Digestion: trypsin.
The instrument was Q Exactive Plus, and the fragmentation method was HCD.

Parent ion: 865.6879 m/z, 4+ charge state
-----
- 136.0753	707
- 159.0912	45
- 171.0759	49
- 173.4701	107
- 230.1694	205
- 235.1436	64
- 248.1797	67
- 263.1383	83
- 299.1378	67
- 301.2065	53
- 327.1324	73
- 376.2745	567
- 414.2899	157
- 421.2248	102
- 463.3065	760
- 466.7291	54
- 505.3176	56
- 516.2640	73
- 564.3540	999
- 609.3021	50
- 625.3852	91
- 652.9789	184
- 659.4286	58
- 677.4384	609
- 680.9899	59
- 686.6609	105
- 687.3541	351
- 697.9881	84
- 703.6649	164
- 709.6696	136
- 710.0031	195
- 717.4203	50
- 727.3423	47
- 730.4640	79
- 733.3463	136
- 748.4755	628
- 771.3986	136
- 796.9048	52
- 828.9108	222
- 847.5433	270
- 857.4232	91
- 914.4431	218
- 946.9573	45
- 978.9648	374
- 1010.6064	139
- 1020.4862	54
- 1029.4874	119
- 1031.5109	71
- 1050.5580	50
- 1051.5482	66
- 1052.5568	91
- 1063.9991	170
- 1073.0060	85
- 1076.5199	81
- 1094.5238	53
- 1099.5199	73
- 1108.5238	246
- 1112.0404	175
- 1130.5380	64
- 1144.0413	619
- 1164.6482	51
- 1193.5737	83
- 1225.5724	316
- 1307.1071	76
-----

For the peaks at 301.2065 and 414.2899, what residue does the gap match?
The two peaks differ by 113.0834; this matches leucine or isoleucine (L/I), residue mass 113.0841.

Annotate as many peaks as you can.
y1 376.2745 | y2 463.3065 | y3 564.3540 | y4 677.4384 | y5 748.4755 | y6 847.5433 | y7 1010.6064 | b1 301.2065 | b2 414.2899 | b4 625.3852 | b7 1031.5109 | b9^2 687.3541 | b11^2 771.3986 | b12^2 828.9108 | b13^2 857.4232 | b14^2 914.4431 | b15^2 978.9648 | b16^2 1029.4874 | b17^2 1073.0060 | b18^2 1108.5238 | b19^2 1144.0413 | b20^2 1225.5724 | b21^2 1307.1071 | y4-H2O 659.4286 | y5-H2O 730.4640 | b16-H2O^2 1020.4862 | b17-H2O^2 1063.9991 | b18-H2O^2 1099.5199 | int. YV-CO 235.1436 | int. YV 263.1383 | int. YY-CO 299.1378 | int. YY 327.1324 | Y immonium 136.0753 | W immonium 159.0912 | whole tag 230.1694

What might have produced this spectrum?
#1 [+229.1629]-ALPNC[+57.0215]M[+15.9949]VWRPADGNETSAAYYVALTSK[+229.1629], 99%

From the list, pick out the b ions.
b1, b2, b4, b7, b9, b11, b12, b13, b14, b15, b16, b17, b18, b19, b20 and b21.